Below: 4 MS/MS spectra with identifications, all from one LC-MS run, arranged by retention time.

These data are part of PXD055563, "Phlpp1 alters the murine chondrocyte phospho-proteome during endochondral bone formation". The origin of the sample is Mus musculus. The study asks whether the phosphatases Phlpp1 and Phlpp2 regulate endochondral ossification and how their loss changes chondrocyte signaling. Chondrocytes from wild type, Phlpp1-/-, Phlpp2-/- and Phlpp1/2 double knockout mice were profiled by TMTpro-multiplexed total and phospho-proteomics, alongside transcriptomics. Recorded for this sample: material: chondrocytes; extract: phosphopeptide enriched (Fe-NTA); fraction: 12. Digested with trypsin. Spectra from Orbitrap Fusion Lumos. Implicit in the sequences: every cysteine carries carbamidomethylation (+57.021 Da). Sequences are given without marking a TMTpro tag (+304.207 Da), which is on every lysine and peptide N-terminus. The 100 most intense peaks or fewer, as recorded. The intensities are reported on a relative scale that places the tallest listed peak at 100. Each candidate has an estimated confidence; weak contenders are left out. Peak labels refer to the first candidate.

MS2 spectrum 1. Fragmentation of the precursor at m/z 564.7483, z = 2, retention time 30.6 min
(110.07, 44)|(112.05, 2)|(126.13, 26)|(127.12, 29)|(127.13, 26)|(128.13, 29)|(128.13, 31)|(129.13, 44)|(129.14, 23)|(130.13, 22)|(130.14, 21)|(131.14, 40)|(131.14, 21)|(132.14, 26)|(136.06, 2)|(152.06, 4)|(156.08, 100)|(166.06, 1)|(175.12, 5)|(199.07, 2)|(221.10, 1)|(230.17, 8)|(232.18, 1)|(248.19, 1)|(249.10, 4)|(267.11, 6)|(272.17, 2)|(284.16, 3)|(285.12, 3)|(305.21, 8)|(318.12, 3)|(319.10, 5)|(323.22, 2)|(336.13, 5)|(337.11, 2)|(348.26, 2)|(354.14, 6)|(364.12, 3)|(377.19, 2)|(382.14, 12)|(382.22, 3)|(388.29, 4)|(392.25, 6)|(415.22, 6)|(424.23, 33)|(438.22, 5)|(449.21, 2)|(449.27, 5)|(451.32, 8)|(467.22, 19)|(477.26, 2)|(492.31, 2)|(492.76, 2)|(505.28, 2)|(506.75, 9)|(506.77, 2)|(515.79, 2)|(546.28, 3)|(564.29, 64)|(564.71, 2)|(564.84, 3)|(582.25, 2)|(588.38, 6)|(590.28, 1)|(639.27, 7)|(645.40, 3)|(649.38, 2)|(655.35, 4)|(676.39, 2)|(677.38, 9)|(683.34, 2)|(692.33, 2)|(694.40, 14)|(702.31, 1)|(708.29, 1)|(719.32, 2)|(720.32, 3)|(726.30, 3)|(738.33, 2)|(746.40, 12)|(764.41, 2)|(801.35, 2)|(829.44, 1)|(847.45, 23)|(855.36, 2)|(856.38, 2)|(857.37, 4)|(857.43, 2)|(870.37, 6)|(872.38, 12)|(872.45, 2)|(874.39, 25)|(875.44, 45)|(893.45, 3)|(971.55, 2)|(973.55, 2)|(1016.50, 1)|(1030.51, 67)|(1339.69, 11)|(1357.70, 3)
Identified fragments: 156.08 -> y1; 285.12 -> y2; 392.25 -> b1; 449.27 -> b2; 677.38 -> b4; 267.11 -> y2-H2O; 354.14 -> y3-H3PO4; 467.22 -> y4-H3PO4; 582.25 -> y5-H3PO4; 639.27 -> y6-H3PO4; 546.28 -> b3-H2O; 746.40 -> b5-H3PO4; 875.44 -> b6-H3PO4; 649.38 -> a4; 110.07 -> imm. H; 305.21 -> tag ion; 126.13 -> reporter ion; 127.12 -> reporter ion; 127.13 -> reporter ion; 128.13 -> reporter ion; 128.13 -> reporter ion; 129.13 -> reporter ion; 129.14 -> reporter ion; 130.13 -> reporter ion; 130.14 -> reporter ion; 131.14 -> reporter ion; 131.14 -> reporter ion; 132.14 -> reporter ion
Plausible peptides:
* SGDIS[Phospho]EH [99%]
Modified residues: phosphorylation on S5

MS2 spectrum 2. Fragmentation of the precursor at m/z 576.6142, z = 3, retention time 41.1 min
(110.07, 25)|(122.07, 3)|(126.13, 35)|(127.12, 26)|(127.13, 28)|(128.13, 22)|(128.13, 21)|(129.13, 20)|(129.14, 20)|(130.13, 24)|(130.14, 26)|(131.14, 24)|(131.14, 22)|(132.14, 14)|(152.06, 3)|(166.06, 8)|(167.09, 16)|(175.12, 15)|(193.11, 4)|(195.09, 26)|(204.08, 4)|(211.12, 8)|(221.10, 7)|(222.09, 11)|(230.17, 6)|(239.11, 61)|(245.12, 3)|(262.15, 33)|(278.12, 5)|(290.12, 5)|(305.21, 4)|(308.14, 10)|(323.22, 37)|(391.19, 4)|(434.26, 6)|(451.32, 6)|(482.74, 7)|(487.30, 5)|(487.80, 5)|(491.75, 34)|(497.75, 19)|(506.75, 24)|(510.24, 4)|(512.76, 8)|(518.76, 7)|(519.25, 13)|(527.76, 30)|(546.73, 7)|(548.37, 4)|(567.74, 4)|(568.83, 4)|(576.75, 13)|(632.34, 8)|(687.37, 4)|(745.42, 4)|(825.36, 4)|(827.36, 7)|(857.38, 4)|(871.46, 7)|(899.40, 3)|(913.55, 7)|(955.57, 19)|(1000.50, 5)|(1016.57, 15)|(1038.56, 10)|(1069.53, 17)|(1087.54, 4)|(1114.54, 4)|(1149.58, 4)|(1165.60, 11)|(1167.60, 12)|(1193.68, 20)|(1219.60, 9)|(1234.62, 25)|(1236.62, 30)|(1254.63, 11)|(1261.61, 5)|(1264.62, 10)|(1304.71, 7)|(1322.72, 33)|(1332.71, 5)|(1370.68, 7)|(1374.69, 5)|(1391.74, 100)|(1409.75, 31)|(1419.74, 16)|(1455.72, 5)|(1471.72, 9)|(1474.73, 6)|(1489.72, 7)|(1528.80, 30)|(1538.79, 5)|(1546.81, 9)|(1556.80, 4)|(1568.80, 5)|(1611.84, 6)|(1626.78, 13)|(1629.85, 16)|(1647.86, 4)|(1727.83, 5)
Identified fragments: 175.12 -> y1; 262.15 -> y2; 391.19 -> y3; 519.25 -> y4; 632.34 -> y5; 745.42 -> y6; 245.12 -> y2-NH3; 871.46 -> y8-H3PO4; 1000.50 -> y9-H3PO4; 1087.54 -> y10-H3PO4; 1727.83 -> precursor; 110.07 -> imm. H; 305.21 -> tag ion; 126.13 -> reporter ion; 127.12 -> reporter ion; 127.13 -> reporter ion; 128.13 -> reporter ion; 128.13 -> reporter ion; 129.13 -> reporter ion; 129.14 -> reporter ion; 130.13 -> reporter ion; 130.14 -> reporter ion; 131.14 -> reporter ion; 131.14 -> reporter ion; 132.14 -> reporter ion
Plausible peptides:
* THSEGS[Phospho]LLQESR [85%]
* other [15%]
Modified residues: phosphorylation on S6

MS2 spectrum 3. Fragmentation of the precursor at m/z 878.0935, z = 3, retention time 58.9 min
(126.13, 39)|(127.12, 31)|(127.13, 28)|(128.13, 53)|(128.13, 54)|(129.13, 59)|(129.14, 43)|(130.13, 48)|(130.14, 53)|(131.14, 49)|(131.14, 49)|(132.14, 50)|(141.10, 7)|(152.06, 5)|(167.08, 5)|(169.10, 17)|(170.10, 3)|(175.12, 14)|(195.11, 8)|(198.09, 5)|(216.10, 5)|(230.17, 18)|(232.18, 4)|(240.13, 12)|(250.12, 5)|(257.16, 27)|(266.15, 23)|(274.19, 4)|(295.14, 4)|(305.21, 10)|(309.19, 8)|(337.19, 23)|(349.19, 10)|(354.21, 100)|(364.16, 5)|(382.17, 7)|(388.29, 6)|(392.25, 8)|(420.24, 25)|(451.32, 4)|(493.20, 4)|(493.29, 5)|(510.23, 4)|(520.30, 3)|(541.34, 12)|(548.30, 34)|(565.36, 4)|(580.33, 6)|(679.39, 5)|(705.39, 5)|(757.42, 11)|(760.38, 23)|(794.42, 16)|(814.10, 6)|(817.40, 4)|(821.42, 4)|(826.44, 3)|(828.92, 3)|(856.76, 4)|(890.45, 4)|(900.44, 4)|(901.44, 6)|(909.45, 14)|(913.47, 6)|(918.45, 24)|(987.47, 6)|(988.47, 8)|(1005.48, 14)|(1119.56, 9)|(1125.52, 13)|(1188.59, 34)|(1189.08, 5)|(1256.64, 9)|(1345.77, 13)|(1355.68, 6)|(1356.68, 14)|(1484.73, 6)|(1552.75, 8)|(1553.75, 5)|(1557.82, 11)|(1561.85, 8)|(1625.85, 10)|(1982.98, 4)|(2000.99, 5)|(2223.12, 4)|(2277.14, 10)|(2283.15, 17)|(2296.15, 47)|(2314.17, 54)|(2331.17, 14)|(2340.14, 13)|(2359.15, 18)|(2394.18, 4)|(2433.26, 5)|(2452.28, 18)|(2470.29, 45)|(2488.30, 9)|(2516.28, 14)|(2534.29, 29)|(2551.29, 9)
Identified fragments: 175.12 -> y1; 274.19 -> y2; 821.42 -> y7; 392.25 -> b1; 493.29 -> b2; 580.33 -> b3; 679.39 -> b4; 794.42 -> b5; 909.45 -> b6; 1125.52 -> b8; 1557.82 -> b9; 257.16 -> y2-NH3; 541.34 -> y5-CH4SO; 757.42 -> y7-CH4SO; 705.39 -> y10-H3PO4++; 1625.85 -> y12-H3PO4; 2000.99 -> b14-H3PO4; 856.76 -> precursor-CH4SO+++; 305.21 -> tag ion; 126.13 -> reporter ion; 127.12 -> reporter ion; 127.13 -> reporter ion; 128.13 -> reporter ion; 128.13 -> reporter ion; 129.13 -> reporter ion; 129.14 -> reporter ion; 130.13 -> reporter ion; 130.14 -> reporter ion; 131.14 -> reporter ion; 131.14 -> reporter ion; 132.14 -> reporter ion
Plausible peptides:
* STSVDDTDKSS[Phospho]SEAIM[Oxidation]VR [85%]
* STSVDDTDKS[Phospho]SSEAIM[Oxidation]VR [10%]
The site of the modification is ambiguous.
Modified residues: phosphorylation on S11 and oxidation on M16

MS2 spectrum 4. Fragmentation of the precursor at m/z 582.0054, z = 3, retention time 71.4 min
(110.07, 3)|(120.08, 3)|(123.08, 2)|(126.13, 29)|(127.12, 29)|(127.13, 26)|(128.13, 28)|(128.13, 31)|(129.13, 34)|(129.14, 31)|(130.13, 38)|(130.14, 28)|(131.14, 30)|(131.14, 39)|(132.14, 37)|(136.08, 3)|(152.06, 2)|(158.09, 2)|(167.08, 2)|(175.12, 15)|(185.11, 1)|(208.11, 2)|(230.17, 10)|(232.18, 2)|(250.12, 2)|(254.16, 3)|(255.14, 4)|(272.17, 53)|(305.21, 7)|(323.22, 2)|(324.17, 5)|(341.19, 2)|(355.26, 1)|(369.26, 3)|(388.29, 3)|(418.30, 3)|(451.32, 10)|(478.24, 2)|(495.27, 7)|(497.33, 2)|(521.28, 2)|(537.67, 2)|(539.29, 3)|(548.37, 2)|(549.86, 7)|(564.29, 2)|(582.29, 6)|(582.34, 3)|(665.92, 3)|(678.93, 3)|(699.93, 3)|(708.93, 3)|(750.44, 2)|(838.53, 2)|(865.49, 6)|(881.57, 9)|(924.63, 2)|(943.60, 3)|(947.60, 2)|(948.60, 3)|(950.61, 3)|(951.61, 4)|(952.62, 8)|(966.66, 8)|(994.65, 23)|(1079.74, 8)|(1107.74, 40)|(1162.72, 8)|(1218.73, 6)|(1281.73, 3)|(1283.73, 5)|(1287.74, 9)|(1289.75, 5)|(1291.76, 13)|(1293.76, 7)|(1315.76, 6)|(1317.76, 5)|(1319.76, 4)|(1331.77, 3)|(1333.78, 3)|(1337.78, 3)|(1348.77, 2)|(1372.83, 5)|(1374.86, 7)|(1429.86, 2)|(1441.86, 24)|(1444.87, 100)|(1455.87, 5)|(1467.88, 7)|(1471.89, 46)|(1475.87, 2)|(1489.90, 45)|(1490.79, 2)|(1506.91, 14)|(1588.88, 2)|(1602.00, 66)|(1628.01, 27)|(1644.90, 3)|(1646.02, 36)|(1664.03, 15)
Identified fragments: 175.12 -> y1; 272.17 -> y2; 369.26 -> b1++; 881.57 -> b3; 994.65 -> b4; 1107.74 -> b5; 158.09 -> y1-NH3; 254.16 -> y2-H2O; 255.14 -> y2-NH3; 341.19 -> y3-H3PO4; 539.29 -> y5-H3PO4; 1374.86 -> b8-H3PO4; 966.66 -> a4; 1079.74 -> a5; 305.21 -> tag ion; 126.13 -> reporter ion; 127.12 -> reporter ion; 127.13 -> reporter ion; 128.13 -> reporter ion; 128.13 -> reporter ion; 129.13 -> reporter ion; 129.14 -> reporter ion; 130.13 -> reporter ion; 130.14 -> reporter ion; 131.14 -> reporter ion; 131.14 -> reporter ion; 132.14 -> reporter ion
Plausible peptides:
* KGSLLPTS[Phospho]PR [98%]
Modified residues: phosphorylation on S8